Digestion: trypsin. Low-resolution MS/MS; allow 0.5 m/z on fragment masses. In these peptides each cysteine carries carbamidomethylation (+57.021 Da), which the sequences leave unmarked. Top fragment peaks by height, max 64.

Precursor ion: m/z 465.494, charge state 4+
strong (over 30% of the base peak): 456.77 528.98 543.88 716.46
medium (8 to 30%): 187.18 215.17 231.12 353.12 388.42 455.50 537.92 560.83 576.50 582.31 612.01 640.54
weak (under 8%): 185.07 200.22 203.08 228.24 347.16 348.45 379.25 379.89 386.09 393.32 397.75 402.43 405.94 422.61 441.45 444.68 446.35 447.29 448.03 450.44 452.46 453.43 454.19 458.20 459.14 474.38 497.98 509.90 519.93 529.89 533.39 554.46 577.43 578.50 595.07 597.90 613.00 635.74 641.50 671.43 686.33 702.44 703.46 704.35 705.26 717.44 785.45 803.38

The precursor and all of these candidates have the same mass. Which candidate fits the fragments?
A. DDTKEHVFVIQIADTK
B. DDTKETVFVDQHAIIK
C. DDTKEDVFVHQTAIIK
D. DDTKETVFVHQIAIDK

Answer: C
Matched b and y ions per candidate: 7 for A, 7 for B, 16 for C and 7 for D.

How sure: 0.99
What each peak is: 543.88 (y14+++) | 528.98 (y9++) | 455.50 (y8++) | 353.12 (y9+++ or b6++) | 187.18 (y3++) | 582.31 (y15+++) | 231.12 (b2) | 704.35 (b6) | 803.38 (b7) | 203.08 (a2) | 705.26 (b6 iso1)